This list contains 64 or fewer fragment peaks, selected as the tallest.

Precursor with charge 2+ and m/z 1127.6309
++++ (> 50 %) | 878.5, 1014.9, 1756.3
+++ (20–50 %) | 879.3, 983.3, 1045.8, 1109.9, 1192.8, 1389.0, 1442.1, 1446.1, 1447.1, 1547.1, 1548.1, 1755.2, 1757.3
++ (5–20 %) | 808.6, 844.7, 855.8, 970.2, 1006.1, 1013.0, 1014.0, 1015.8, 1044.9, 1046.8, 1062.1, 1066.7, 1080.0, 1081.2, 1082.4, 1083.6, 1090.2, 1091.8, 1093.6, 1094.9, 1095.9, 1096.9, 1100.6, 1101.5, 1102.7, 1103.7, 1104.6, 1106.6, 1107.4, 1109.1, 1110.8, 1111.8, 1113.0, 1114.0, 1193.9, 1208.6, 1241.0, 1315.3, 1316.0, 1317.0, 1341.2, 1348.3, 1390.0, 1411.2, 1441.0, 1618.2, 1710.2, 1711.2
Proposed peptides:
  LIPELAGGYNIVGLSQGNLIGR	60%
Measured neutral mass: 2253.247 Da
Peak assignments: y10 at 1014.9 | y8 at 844.7 | y11 at 1114.0 | y10 isotope at 1015.8 | b12 at 1241.0 | y16 at 1618.2 | b14 at 1411.2 | y13 at 1341.2

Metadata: The specimen is from Selaginella moellendorffii. Conditions of this sample: run type: fraction series; material: green tissue; extract: native protein extract, size exclusion chromatography; fraction: SEC fraction 23. The digestion used trypsin. Instrument of acquisition: Orbitrap Fusion Lumos. Low-resolution MS/MS; allow 0.5 m/z on fragment masses.